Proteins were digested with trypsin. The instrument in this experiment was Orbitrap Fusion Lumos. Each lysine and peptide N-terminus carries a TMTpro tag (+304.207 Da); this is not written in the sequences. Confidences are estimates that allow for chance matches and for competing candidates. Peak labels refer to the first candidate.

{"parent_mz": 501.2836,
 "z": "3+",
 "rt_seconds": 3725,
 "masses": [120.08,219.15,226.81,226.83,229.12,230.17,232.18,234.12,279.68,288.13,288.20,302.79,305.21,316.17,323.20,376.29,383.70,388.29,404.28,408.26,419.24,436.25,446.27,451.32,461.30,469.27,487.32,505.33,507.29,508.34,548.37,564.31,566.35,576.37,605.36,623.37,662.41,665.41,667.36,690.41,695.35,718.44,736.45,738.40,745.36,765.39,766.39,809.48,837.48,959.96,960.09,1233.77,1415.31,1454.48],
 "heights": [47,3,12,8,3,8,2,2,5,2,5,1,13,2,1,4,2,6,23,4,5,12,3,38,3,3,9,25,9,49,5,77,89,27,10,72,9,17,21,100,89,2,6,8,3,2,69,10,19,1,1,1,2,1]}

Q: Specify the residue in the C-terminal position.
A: Lysine [K].

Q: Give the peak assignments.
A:
| m/z | ion |
|---|---|
| 451.32 | y1 |
| 508.34 | y2 |
| 623.37 | y3 |
| 736.45 | y4 |
| 436.25 | b1 |
| 507.29 | b2 |
| 564.31 | b3 |
| 695.35 | b4 |
| 766.39 | b5 |
| 605.36 | y3-H2O |
| 718.44 | y4-H2O |
| 408.26 | a1 |
| 667.36 | a4 |
| 738.40 | a5 |
| 229.12 | internal ID |
| 305.21 | cleaved tag |

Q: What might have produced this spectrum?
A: MAGMAIDGK, 99%
Probably mixed in: VTANFVDK (3+), giving b2 505.33, y2 566.35, b3 576.37, y3 665.41, b4 690.41, b5 837.48